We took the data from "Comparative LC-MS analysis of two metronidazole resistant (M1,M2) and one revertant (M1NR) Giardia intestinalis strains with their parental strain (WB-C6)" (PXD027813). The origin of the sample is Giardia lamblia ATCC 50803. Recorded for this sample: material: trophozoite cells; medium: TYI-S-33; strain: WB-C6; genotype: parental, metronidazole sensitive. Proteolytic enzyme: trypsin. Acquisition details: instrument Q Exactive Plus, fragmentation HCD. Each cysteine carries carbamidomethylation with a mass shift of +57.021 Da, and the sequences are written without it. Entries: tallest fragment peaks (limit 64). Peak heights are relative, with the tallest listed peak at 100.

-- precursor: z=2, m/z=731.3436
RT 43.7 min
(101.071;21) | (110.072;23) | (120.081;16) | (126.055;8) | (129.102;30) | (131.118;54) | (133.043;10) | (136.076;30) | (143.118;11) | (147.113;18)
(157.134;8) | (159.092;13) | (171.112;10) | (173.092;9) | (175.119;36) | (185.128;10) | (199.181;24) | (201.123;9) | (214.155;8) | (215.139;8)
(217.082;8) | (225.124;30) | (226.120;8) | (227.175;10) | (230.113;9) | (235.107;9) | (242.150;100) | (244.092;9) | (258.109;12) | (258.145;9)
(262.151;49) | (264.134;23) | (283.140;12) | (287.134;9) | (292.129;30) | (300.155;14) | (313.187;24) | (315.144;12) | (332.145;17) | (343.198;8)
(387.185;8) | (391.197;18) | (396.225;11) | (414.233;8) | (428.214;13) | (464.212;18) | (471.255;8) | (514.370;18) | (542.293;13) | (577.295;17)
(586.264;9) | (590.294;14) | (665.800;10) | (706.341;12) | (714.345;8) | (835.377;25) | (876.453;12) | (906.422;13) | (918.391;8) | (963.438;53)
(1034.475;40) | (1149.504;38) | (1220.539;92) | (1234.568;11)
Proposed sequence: LQADAGAEELSDSR (firm)
Chemical formula: C58H96N18O26
Calculated monoisotopic mass: 1460.6743 Da
Share of listed intensity explained: 51%
Cleavages seen: 11 of 13
Measured neutral mass: 1460.673 Da
Matched peaks: 101.071 = immonium Q | 175.119 = y1 | 201.123 = internal LS | 214.155 = a2 | 225.124 = b2-NH3 | 242.150 = b2 | 244.092 = internal DAG | 258.109 = internal ADA | 262.151 = y2 | 313.187 = b3 | 428.214 = b4 | 464.212 = y4 | 577.295 = y5 | 665.800 = y13-H2O^2+ | 706.341 = y6 | 835.377 = y7 | 906.422 = y8 | 963.438 = y9 | 1034.475 = y10 | 1149.504 = y11 | 1220.539 = y12